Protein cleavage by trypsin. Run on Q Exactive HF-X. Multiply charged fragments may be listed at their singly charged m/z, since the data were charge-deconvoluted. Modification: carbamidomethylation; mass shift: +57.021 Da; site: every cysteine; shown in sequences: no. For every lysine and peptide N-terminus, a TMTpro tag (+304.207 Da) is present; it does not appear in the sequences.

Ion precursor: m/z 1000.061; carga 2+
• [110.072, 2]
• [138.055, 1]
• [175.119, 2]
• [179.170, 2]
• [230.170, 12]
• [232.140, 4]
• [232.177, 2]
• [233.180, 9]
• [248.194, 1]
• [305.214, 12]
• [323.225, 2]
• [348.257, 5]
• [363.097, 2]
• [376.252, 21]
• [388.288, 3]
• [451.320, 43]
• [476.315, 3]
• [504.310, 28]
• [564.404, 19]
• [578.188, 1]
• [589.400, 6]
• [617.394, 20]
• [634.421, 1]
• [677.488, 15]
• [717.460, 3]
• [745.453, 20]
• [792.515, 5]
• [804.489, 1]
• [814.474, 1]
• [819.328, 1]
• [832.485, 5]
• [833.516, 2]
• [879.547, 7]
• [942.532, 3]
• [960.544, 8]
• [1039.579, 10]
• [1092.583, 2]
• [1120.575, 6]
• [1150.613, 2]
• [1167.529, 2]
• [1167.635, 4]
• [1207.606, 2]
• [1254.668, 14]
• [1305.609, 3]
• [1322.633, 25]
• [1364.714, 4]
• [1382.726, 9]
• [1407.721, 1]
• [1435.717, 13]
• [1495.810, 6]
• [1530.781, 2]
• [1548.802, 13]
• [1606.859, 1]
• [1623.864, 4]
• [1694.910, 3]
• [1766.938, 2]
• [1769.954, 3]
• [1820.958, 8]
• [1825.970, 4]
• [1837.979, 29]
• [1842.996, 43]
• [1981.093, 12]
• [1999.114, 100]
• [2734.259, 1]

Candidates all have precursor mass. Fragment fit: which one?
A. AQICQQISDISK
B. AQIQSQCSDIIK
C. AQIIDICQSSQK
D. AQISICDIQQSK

B, i.e. AQIQSQCSDIIK. Matching the b and y ions to the spectrum gives 8 for A, 22 for B, 8 for C and 9 for D.

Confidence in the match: 99%
Peak labels: cleaved tag = 305.21 | a1+ = 348.26 | int CSD = 363.10 | b1+ = 376.25 | y1+ = 451.32 | a2+ = 476.32 | b2+ = 504.31 | y2+ = 564.40 | a3+ = 589.40 | b3+ = 617.39 | y3+ = 677.49 | a4+ = 717.46 | b4+ = 745.45 | y4+ = 792.52 | a5+ = 804.49 | b5-H2O+ = 814.47 | b5+ = 832.49 | y5+ = 879.55 | b6-H2O+ = 942.53 | b6+ = 960.54 | y6+ = 1039.58 | a7+ = 1092.58 | b7+ = 1120.58 | y7-NH3+ = 1150.61 | y7+ = 1167.64 | b8+ = 1207.61 | y8+ = 1254.67 | b9-NH3+ = 1305.61 | b9+ = 1322.63 | y9-H2O+ = 1364.71 | y9+ = 1382.73 | a10+ = 1407.72 | b10+ = 1435.72 | y10+ = 1495.81 | b11-H2O+ = 1530.78 | b11+ = 1548.80 | y11+ = 1623.86 | p+ = 1999.11